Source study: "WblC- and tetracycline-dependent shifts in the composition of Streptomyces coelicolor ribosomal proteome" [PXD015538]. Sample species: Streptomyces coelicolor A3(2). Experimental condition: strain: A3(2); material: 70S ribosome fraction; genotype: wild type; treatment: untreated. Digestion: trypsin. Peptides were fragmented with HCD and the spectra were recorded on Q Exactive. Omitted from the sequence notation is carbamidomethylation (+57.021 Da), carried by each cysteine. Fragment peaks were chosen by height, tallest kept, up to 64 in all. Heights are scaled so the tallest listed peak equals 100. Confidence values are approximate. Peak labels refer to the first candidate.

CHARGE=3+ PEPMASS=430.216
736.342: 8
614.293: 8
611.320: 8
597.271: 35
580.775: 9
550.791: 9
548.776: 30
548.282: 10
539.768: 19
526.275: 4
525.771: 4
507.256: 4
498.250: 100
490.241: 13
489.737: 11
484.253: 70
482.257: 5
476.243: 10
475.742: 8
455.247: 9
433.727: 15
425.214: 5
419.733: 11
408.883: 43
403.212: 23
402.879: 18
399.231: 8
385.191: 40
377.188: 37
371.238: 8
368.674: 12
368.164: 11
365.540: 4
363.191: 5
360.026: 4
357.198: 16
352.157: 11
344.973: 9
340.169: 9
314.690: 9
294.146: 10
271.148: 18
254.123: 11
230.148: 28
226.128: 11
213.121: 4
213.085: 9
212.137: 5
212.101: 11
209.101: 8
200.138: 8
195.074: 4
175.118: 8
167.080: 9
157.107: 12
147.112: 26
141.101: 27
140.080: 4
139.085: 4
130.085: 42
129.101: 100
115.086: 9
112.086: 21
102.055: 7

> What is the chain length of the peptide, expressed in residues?
The peptide has 10 residues.

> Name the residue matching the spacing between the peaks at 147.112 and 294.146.
The step is 147.034; methionine (M) with oxidation has residue mass 147.035 and matches it.

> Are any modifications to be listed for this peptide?
Yes, record oxidation on M9.

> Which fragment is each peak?
y1	147.112
y2	294.146
y8+++	340.169
b2	271.148
b3	385.191
b5	597.271
b6++	377.188
b7++	433.727
b8++	498.250
y1-H2O	129.101
y1-NH3	130.085
y2-CH4SO	230.148
b2-NH3	254.123
b3-NH3	368.164
b6-NH3	736.342
b6-NH3++	368.674
b7-NH3++	425.214
b8-NH3++	489.737
a3	357.198
parent-CH4SO+++	408.883
internal RLE	399.231
immonium E	102.055
immonium R-NH3	112.086
b8-NH3++ 13C	490.241

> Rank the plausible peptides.
RNNPDRLEM(ox)K
Posterior probability: 0.99
Other possibilities: none in contention